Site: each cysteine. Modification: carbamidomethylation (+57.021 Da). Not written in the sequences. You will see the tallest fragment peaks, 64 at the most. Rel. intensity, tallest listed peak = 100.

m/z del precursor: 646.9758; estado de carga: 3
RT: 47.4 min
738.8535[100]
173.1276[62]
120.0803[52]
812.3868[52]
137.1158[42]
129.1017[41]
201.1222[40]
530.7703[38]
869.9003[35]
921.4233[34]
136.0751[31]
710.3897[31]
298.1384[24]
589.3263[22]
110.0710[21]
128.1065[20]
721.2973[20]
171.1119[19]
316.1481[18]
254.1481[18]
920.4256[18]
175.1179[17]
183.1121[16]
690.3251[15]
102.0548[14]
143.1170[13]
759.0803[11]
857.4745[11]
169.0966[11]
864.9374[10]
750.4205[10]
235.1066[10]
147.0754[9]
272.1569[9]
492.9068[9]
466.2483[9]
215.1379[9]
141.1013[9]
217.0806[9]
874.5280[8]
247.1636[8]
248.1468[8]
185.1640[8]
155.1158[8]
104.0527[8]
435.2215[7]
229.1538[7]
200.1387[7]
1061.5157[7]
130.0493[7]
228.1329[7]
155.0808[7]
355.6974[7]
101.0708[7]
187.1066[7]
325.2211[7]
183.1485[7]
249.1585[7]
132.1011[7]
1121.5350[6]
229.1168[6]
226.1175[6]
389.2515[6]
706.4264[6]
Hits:
- VTDFPGFDERADAETLR: confident, 99%
PTMs: none | Elemental formula: C84H127N23O30 | Monoisotopic mass: 1937.9119 Da | Precursor error: -3.3 ppm | Bond coverage: 10 of 16 | Taxon: Homo sapiens
Peak annotations:
102.0548 → imm(E)
120.0803 → imm(F)
155.0808 → internal PG
173.1276 → a2
175.1179 → y1
183.1121 → b2-H2O
201.1222 → b2
215.1379 → internal TL
217.0806 → internal TD
298.1384 → b3-H2O
316.1481 → b3
389.2515 → y3
466.2483 → y8++
530.7703 → y9++
589.3263 → y5
690.3251 → y12++
738.8535 → y13++
812.3868 → y14++
869.9003 → y15++
920.4256 → y16++

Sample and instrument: Species sampled: Homo sapiens. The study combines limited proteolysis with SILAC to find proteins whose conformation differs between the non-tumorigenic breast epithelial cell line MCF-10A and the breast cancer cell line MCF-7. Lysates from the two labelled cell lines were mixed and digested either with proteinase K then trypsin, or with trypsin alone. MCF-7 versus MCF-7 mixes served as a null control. The sample: material: cell lysate; method: SILAC, Q Exactive; silac pair: MCF-10A vs MCF-7. MS2 fragmentation method: HCD.